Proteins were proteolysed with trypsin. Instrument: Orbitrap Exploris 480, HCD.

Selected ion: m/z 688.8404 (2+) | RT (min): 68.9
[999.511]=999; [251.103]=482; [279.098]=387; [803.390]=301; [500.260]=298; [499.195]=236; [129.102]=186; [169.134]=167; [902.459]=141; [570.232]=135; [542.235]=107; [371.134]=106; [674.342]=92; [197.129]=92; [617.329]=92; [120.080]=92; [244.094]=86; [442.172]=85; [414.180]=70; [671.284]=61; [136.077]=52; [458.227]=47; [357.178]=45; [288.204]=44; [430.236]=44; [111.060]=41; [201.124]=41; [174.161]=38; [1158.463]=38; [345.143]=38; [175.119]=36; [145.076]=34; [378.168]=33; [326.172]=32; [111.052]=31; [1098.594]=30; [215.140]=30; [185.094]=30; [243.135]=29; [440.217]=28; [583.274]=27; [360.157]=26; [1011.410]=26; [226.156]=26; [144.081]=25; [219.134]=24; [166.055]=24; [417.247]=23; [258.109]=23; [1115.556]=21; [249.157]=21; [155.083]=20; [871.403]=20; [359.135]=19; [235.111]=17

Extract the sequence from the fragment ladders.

The precursor is at m/z 688.8404, its charge is 2+, and its neutral mass is 1375.666 Da.

The y ions, taken from the C-terminus, build up from water plus a proton (19.018):
y1 175.119: +156.101 = R
y2 288.204: +113.085 = L/I
y3 417.247: +129.043 = E
y5 674.342: +257.095 = a gap consistent with C(+57.02) + P, or E + Q
y6 803.390: +129.048 = E
y7 902.459: +99.069 = V
y8 999.511: +97.052 = P
y9 1098.594: +99.083 = V
Gap from the last y ion to MH+: 278.08 = a gap consistent with D + Y, or M + M(+15.99)

b fragments, read from the N-terminus, starting with one proton (1.007):
b2 279.098: +278.091 = a gap consistent with D + Y, or F + M, or M + M(+15.99)
b3 378.168: +99.070 = V

Putting the steps together: [278.091 Da]VPVE[257.095 Da]ELR. This is not a full sequence. Any L could be I.

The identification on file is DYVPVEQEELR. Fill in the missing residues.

DY weighs 278.090, for the gap of 278.091.
QE weighs 257.101, for the gap of 257.095.
The peptide's calculated mass is 1375.662 Da.

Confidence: near certain, 99%
Identified fragments: immonium Y at 136.077, int VP-CO at 169.134, y1 at 175.119, int VP at 197.129, int EL-CO at 215.140, int EL at 243.135, a2 at 251.103, int EQ at 258.109, b2 at 279.098, y2 at 288.204, int PVE at 326.172, int VEQ at 357.178, b3-H2O at 360.157, b3 at 378.168, y3 at 417.247, y8++ at 500.260, int PVEQE at 583.274, y5 at 674.342, y6 at 803.390, y7 at 902.459, y8 at 999.511, y9 at 1098.594